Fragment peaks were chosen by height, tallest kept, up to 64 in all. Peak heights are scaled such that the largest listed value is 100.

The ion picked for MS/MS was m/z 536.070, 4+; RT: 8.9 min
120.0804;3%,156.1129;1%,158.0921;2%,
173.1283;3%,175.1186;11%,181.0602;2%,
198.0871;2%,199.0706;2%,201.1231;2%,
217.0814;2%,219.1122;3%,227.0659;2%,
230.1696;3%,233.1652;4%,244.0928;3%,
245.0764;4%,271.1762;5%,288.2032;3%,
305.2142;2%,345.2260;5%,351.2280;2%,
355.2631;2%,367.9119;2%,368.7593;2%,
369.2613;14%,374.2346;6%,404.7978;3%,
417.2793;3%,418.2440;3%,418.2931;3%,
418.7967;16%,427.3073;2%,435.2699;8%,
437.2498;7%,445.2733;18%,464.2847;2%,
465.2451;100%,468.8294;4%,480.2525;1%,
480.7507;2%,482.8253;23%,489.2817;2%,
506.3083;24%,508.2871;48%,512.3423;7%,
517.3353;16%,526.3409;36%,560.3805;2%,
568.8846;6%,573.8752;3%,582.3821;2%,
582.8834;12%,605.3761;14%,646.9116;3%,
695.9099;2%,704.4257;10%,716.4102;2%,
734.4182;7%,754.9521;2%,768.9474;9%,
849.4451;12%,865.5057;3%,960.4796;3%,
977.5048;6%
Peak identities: 175.1186 -> y1 +R, 288.2032 -> y2 +L, 435.2699 -> y3 +F, 506.3083 -> y4 +A, 605.3761 -> y5 +V, 734.4182 -> y6 +E, 849.4451 -> y7 +D, 977.5048 -> y8 +Q, 369.2613 -> b1²⁺ +[TMTpro]-K[TMTpro], 418.7967 -> b2²⁺ +V, 482.8253 -> b3²⁺ +Q, 526.3409 -> b4²⁺ +S, 582.8834 -> b5²⁺ +L, 646.9116 -> b6²⁺ +Q, 704.4257 -> b7²⁺ +D, 768.9474 -> b8²⁺ +E, 158.0921 -> y1-NH3, 271.1762 -> y2-NH3, 418.2440 -> y3-NH3, 489.2817 -> y4-NH3, 716.4102 -> y6-H2O, 960.4796 -> y8-NH3, 480.2525 -> y8-H2O²⁺, 517.3353 -> b4-H2O²⁺, 573.8752 -> b5-H2O²⁺, 695.9099 -> b7-NH3²⁺, 173.1283 -> int SL-CO, 201.1231 -> int SL, 217.0814 -> int DE-CO, 219.1122 -> int AF, 227.0659 -> int DE-H2O, 244.0928 -> int QD, 245.0764 -> int DE, 120.0804 -> imm. F, 305.2142 -> cleaved tag, 480.7507 -> y8-H2O²⁺ iso1
Ranking: {"[TMTpro]-K[TMTpro]VQSLQDEVAFLR": "99%"}
Modifications: a TMTpro tag on the N-terminus and a TMTpro tag on K1
Calculated monoisotopic mass: 2140.2501 Da
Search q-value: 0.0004
Source protein: Neurofilament medium polypeptide (NEFM, P07197)
Residues: 223-235
Protein's organism: Homo sapiens
Neutral mass: 2140.251 Da

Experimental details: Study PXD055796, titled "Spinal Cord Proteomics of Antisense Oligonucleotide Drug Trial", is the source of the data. Origin (species): Homo sapiens. Experimental condition: run type: fraction series; material: spinal cord tissue; extract: high-pH reversed-phase peptide fraction; fraction: 05. Enzyme: trypsin. The spectra come from Orbitrap Astral, and fragmentation was by HCD.